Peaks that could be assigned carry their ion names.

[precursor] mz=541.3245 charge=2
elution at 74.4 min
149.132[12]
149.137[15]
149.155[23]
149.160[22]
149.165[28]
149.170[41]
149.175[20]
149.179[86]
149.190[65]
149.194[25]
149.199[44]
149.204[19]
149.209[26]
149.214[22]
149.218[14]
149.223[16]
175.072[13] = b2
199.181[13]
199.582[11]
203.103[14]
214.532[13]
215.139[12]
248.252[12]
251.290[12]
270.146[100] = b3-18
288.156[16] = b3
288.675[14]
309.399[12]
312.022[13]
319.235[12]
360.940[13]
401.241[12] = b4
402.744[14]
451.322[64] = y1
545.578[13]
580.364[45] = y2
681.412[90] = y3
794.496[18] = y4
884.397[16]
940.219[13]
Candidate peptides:
1. SSILTEK[TMTpro] (confidence 95%)
Modifications: a TMTpro tag on K7
Molecular formula: C41[13C]7H85N9[15N]2O16
Monoisotopic mass: 1080.6351 Da
Share of listed intensity explained: 34%
Bond coverage: 5 of 6
Order not shown by the fragments: none

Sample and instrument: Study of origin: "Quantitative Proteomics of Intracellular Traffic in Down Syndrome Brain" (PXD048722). Sample from Mus musculus. Recorded for this sample: strain: Ts65Dn x B6C3F1 offspring; material: cerebral cortex synaptic fraction; extract: Triton-insoluble synaptic fraction. Digestion protease: trypsin. The instrument was Orbitrap Fusion.